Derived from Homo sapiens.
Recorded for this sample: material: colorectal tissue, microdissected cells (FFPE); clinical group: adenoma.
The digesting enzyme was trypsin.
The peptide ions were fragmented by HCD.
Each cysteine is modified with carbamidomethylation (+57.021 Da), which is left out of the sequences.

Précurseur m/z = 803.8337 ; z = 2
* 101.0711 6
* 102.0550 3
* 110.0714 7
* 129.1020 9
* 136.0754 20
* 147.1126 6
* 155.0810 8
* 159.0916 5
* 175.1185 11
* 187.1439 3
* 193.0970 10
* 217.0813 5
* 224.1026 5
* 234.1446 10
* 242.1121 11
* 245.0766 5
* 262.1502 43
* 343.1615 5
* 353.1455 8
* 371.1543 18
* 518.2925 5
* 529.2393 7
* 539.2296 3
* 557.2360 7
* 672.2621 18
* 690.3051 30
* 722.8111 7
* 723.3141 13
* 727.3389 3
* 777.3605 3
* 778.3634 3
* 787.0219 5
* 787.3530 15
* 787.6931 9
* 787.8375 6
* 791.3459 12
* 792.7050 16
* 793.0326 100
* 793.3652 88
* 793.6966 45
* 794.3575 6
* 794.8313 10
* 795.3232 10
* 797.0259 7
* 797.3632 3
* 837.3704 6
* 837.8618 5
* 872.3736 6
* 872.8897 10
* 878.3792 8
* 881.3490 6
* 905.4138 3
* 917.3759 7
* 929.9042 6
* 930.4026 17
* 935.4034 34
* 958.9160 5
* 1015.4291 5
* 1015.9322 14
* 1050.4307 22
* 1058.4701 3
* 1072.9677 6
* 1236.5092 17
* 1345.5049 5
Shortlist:
1) PGSEWDGSTPSEDSR, 99%
PTMs: none; Chemical formula: C65H95N19O29; Monoisotopic mass: 1605.6543 Da; Explained intensity: 38%; Order not fixed by the main ion series: P1-G2, P10-D13
Marked peaks: Imm-E 102.0550; b2 155.0810; Imm-W 159.0916; y1 175.1185; b3-H2O 224.1026; b3 242.1121; y2 262.1502; a4 343.1615; b4-H2O 353.1455; b4 371.1543; a5 529.2393; b5-H2O 539.2296; b5 557.2360; b6 672.2621; y6 690.3051; y7 791.3459; parent-H2O²⁺ 794.8313; parent-NH3²⁺ 795.3232; y8 878.3792; b9 917.3759; y9 935.4034; y10 1050.4307; y11 1236.5092; b13 1345.5049